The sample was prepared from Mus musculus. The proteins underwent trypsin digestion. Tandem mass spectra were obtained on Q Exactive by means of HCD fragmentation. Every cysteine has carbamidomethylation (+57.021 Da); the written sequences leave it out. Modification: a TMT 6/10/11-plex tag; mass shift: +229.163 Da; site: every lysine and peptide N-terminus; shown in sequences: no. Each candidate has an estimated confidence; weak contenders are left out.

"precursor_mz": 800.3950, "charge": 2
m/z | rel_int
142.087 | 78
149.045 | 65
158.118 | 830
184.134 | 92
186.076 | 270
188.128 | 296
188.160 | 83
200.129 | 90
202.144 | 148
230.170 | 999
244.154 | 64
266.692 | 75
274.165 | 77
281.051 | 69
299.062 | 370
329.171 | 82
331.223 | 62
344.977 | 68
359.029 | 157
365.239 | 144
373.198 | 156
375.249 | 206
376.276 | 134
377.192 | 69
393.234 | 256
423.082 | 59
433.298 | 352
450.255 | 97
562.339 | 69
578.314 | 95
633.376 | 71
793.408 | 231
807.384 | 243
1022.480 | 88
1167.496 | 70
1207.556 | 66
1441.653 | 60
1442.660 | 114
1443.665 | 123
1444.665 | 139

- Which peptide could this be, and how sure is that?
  {"YGQGGN[Deamidated]CAEGK": "98%"}

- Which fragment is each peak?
  whole tag 230.170 | a(1) 365.239 | y(1) 376.276 | b(1) 393.234 | y(2) 433.298 | b(2) 450.255 | y(3) 562.339 | b(3) 578.314 | y(4) 633.376 | y(5) 793.408 | b(6) 807.384 | y(8) 1022.480 | b(9) 1167.496 | y(10) 1207.556

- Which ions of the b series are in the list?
  b1, b2, b3, b6 and b9.

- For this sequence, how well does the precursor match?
  With a calculated m/z of 800.3955, the error comes to -0.6 ppm.